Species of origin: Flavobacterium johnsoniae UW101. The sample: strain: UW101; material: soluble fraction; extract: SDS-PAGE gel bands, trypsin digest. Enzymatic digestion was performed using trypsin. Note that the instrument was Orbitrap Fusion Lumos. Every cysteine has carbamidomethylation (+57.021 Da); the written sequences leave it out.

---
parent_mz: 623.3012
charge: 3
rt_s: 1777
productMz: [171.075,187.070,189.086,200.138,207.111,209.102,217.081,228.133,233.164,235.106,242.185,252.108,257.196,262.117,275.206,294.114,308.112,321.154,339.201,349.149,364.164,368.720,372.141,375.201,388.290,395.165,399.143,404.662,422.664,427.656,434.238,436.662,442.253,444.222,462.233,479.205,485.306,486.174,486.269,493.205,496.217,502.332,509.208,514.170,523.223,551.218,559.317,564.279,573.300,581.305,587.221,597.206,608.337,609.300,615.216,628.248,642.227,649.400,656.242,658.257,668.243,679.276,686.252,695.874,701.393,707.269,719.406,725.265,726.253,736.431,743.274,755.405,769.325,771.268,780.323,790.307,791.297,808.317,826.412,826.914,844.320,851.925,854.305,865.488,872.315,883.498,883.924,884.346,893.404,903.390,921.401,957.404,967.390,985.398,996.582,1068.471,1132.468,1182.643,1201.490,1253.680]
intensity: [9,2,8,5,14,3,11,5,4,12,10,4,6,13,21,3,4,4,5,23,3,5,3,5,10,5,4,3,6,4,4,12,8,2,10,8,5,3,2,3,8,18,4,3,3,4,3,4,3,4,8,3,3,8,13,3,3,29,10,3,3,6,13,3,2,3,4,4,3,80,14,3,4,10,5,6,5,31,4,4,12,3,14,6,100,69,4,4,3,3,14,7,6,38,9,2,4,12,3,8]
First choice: TDM[+15.9949]NHAGEIFSFNLKK
Estimated confidence: confident, 99%
Modifications: oxidation on M3; Formula: C82H126N22O26S; Monoisotopic mass: 1866.8934 Da; Error: -6.2 ppm; Intensity explained: 84%; Bond coverage: 13 of 15; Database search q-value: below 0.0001; Protein match: Peptidase S9, prolyl oligopeptidase active site domain protein (Fjoh_0636, A5FM97); Residues: 337-352; Taxon: Flavobacterium johnsoniae; Order taken from the database: M3-N4
Peaks accounted for:
y2: 275.21
y3: 388.29
y4: 502.33
y5: 649.40
y6: 736.43
y6^2+: 368.72
y7: 883.50
y7^2+: 442.25
y8: 996.58
y10: 1182.64
y11: 1253.68
y12^2+: 695.87
y14^2+: 826.41
y15^2+: 883.92
b2: 217.08
b5: 615.22
b5^2+: 308.11
b6: 686.25
b7: 743.27
b7^2+: 372.14
b8: 872.32
b8^2+: 436.66
b9: 985.40
b9^2+: 493.21
b10: 1132.47
y2-H2O: 257.20
y4-NH3: 485.31
y6-NH3: 719.41
y7-H2O: 865.49
y15-CH4SO^2+: 851.93
b5-CH4SO: 551.22
b5-H2O: 597.21
b6-H2O: 668.24
b7-CH4SO: 679.28
b7-H2O: 725.27
b7-NH3: 726.25
b8-CH4SO: 808.32
b8-H2O: 854.31
b8-H2O^2+: 427.66
b9-CH4SO: 921.40
b9-H2O: 967.39
b10-CH4SO: 1068.47
b11-H2O: 1201.49
a2: 189.09
a5: 587.22
a6: 658.26
a8: 844.32
a9: 957.40
internal GE: 187.07
internal NL-CO: 200.14
internal FS-CO: 207.11
internal HA: 209.10
internal NL: 228.13
internal FS: 235.11
internal LK: 242.19
internal NH: 252.11
internal FN: 262.12
internal SFN: 349.15
internal FNL: 375.20
internal HAGE: 395.17
internal M[+15.9949]NH: 399.14
internal SFNL: 462.23
internal FSFN: 496.22
internal DM[+15.9949]NH: 514.17
y14^2+ isotope: 826.91